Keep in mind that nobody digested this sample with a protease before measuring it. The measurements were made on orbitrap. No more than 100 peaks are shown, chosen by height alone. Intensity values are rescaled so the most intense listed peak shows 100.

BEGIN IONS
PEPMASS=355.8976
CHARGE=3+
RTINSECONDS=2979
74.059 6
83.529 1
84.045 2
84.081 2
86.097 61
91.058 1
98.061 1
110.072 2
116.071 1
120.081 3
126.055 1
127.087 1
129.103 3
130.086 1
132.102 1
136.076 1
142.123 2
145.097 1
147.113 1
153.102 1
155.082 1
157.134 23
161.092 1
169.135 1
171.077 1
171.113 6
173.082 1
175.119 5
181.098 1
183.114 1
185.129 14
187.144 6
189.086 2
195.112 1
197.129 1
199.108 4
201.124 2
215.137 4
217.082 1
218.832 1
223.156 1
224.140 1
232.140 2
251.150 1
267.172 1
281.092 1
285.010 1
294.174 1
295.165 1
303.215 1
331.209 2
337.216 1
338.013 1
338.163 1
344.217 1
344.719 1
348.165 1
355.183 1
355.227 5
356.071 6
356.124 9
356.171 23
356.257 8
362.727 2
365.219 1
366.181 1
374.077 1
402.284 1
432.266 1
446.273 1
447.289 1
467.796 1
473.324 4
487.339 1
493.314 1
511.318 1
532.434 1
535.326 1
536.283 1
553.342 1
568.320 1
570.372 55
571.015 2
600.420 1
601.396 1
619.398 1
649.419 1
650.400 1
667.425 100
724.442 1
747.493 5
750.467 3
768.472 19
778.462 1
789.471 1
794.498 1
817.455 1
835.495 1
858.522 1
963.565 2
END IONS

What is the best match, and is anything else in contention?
{"LAITPPAVKR": "99%"}

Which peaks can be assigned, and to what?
{"74.059": "Imm-T", "84.081": "Imm-K-NH3", "86.097": "Imm-L/I", "157.134": "a2", "171.113": "int(AV)", "175.119": "y1", "181.098": "int(TP-H2O)", "185.129": "b2", "195.112": "int(PP)", "199.108": "int(TP)", "303.215": "y2", "365.219": "int(PPAV)", "402.284": "y3", "467.796": "y9-H2O²⁺", "473.324": "y4", "493.314": "int(PPAVK)", "553.342": "y5-NH3", "570.372": "y5", "650.400": "y6-NH3", "667.425": "y6", "750.467": "y7-H2O", "768.472": "y7"}